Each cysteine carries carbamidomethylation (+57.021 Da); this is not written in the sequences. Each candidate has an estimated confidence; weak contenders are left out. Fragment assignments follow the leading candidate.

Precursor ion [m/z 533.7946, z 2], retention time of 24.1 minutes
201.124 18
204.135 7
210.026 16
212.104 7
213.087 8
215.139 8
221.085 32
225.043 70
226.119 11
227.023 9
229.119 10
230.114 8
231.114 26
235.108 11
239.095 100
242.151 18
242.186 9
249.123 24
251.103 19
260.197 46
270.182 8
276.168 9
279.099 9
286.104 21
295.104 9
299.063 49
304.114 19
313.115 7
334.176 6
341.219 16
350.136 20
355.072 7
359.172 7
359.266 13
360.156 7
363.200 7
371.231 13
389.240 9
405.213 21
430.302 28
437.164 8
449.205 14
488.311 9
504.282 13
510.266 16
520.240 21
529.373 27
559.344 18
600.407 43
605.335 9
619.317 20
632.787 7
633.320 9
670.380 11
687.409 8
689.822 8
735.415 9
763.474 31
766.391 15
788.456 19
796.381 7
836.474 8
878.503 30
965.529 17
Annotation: 260.197: y2 +IK, 359.266: y3 +V, 430.302: y4 +A, 529.373: y5 +V, 600.407: y6 +A, 763.474: y7 +Y, 878.503: y8 +N[Deamidated], 965.529: y9 +S, 304.114: b3 +TSN[Deamidated], 242.186: y2-H2O, 286.104: b3-H2O, 242.151: int AVA, 270.182: int VAV, 334.176: int YAV, 341.219: int AVAV, 350.136: int N[Deamidated]YA, 405.213: int YAVA, 437.164: int SN[Deamidated]YA, 449.205: int N[Deamidated]YAV
ID: TSN[Deamidated]YAVAVIK, 0.99
PTMs: deamidation on N3
Error: +3.8 ppm
Bonds covered: 8 of 9
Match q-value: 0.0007
From protein: Transferrin (LOC113509694, Q6UQ29)
Location: 451-460
Taxon: Galleria mellonella
Order taken from the database: I9-K10

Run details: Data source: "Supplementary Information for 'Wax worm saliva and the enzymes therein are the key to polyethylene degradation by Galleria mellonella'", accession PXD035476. The origin of the sample is Galleria mellonella. Experimental condition: material: saliva; time: larva; medium: beeswax. Digested with trypsin. These spectra were measured on Q Exactive HF.